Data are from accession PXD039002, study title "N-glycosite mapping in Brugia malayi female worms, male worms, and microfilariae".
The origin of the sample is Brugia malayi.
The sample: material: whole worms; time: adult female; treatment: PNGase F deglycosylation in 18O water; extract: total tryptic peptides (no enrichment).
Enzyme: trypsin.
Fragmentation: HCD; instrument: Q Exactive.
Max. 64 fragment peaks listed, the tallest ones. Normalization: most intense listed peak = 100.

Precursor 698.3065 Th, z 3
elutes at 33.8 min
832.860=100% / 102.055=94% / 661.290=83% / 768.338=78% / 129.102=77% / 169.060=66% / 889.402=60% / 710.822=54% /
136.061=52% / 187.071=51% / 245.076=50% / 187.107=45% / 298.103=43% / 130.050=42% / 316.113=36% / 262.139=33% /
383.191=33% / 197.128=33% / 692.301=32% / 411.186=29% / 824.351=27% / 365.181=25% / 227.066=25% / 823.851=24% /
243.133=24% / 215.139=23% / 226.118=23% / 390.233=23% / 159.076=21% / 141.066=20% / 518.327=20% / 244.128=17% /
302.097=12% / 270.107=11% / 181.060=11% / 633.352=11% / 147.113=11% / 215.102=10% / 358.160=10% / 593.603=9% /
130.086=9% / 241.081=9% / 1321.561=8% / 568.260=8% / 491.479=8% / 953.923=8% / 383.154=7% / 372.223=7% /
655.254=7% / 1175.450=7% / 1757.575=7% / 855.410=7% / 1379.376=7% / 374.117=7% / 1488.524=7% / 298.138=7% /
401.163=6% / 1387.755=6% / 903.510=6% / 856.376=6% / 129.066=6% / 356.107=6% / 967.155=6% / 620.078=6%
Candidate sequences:
  EGEIEDVGEDEEEDKKDK (0.99)
PTMs: none
Molecular formula: C84H133N21O41
Calculated mass: 2091.8968 Da
Error: +0.4 ppm
Matched intensity: 78%
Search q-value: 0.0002
Ion assignments: y14²⁺ (832.860), a1 (102.055), y11²⁺ (661.290), y13²⁺ (768.338), y1-H2O (129.102), b2-H2O (169.060), y15²⁺ (889.402), y12²⁺ (710.822), b2 (187.071), int. ED (245.076), y3-NH3²⁺ (187.107), b3-H2O (298.103), b3 (316.113), y2 (262.139), precursor-H2O³⁺ (692.301), b4-H2O (411.186), y14-NH3²⁺ (824.351), int. ED-H2O (227.066), y14-H2O²⁺ (823.851), int. EI (243.133), int. EI-CO (215.139), y3 (390.233), a2 (159.076), y4 (518.327), y2-H2O (244.128), int. GED (302.097), y5 (633.352), y1 (147.113), int. DV (215.102), int. IED (358.160), y1-NH3 (130.086), y11 (1321.561), y9²⁺ (568.260), y16²⁺ (953.923), y3-H2O (372.223), b6-H2O (655.254), int. EDE (374.117), int. EDVG (401.163), int. EDE-H2O (356.107)